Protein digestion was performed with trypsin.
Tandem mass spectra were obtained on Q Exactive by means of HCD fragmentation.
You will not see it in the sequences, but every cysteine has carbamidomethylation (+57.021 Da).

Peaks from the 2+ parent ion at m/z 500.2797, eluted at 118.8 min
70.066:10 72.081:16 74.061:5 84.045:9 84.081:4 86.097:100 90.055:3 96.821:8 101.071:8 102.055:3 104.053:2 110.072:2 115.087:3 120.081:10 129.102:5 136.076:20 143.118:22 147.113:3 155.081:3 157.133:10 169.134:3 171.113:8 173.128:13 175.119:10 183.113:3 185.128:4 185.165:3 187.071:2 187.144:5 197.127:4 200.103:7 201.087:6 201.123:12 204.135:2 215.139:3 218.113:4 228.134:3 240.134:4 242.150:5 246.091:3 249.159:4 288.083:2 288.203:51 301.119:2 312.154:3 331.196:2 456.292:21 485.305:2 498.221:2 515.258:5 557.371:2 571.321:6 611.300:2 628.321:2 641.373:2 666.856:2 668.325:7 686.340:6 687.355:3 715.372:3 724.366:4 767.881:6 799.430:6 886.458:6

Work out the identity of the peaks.
  86.097 Imm-L/I
  288.203 y2
  456.292 y4
  173.128 a2
  201.123 b2
  70.066 Imm-P
  175.119 y1
  157.133 int AL-28
  886.458 y8
  799.430 y7
  686.340 y6
  571.321 y5
  185.128 int AL
  183.113 b2-18

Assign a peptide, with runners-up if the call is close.
LSLDDPALR (90%)

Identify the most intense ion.
The ion Imm-L/I gives the peak at m/z 86.097; it corresponds to the immonium ion of leucine or isoleucine.

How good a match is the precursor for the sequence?
The m/z should be 500.2771 in theory, so the error is +5.2 ppm.

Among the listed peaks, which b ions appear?
b2.